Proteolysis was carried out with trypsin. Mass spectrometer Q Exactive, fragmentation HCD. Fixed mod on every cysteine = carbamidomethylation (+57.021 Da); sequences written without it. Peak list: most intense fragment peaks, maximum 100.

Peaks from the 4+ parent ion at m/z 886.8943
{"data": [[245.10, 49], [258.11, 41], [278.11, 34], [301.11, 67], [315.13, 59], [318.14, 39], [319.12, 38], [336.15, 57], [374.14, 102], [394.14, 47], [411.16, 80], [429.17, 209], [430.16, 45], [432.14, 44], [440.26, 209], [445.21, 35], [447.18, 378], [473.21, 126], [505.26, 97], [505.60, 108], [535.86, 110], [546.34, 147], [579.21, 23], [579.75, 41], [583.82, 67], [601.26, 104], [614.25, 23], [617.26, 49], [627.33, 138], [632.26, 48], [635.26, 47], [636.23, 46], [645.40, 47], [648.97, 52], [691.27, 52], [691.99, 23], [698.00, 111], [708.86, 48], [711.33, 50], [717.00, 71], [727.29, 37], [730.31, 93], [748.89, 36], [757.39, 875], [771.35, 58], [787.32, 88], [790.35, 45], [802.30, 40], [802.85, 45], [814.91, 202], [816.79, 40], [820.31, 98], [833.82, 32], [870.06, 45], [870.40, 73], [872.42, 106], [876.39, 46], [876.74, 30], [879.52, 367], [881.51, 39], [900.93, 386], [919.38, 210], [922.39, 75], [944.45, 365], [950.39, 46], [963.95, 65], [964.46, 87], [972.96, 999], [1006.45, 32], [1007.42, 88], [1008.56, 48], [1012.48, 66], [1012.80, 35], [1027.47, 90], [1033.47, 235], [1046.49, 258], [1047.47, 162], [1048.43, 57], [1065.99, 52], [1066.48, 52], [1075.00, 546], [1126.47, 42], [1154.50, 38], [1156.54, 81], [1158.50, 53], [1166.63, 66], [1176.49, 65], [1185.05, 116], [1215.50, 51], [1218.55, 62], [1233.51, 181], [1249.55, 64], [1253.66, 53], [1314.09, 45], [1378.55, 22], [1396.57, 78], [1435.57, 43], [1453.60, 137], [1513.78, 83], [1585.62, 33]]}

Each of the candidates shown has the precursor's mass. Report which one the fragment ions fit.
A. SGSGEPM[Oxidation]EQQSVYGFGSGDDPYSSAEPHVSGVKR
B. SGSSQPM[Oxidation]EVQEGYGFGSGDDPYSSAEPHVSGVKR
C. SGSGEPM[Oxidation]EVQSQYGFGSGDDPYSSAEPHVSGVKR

Choice B (SGSSQPM[Oxidation]EVQEGYGFGSGDDPYSSAEPHVSGVKR). The number of matched b and y ions is 28 for A, 38 for B and 28 for C.

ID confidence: probable
Other contenders: SGSSQP[Oxidation]MEVQEGYGFGSGDDPYSSAEPHVSGVKR [outside chance]
Annotation, assuming the first: 245.10: PM[Oxidation] internal | 258.11: QE internal | 278.11: GYG internal | 301.11: b4-H2O | 315.13: QEG internal | 319.12: b4 | 374.14: PM[Oxidation]E internal | 429.17: b5-H2O | 430.16: b5-NH3 | 440.26: y8++ | 447.18: b5 | 473.21: PM[Oxidation]EV internal | 505.26: y14+++ | 505.60: y14+++ iso1 | 546.34: y5 | 583.82: y11++ | 601.26: PM[Oxidation]EVQ internal | 627.33: y12++ | 635.26: PYSSAE internal | 645.40: y6 | 648.97: y19+++ | 691.27: b7 | 698.00: y20+++ | 708.86: y13++ | 717.00: y21+++ | 730.31: PM[Oxidation]EVQE internal | 748.89: y14-NH3++ | 757.39: y14++ | 771.35: y22+++ | 790.35: y23+++ | 802.30: b8-H2O | 814.91: y15++ | 820.31: b8 | 872.42: y16++ | 879.52: y8 | 900.93: y17++ | 919.38: b9 | 944.45: y18++ | 963.95: y19-H2O++ | 964.46: y19-NH3++ | 972.96: y19++ | 1008.56: y9 | 1033.47: y29+++ | 1046.49: y20++ | 1065.99: y21-H2O++ | 1066.48: y21-NH3++ | 1075.00: y21++ | 1156.54: y22++ | 1166.63: y11 | 1176.49: b11 | 1185.05: y23++ | 1215.50: b12-H2O | 1233.51: b12 | 1249.55: y24++ | 1253.66: y12 | 1378.55: b13-H2O | 1396.57: b13 | 1435.57: b14-H2O | 1453.60: b14 | 1513.78: y14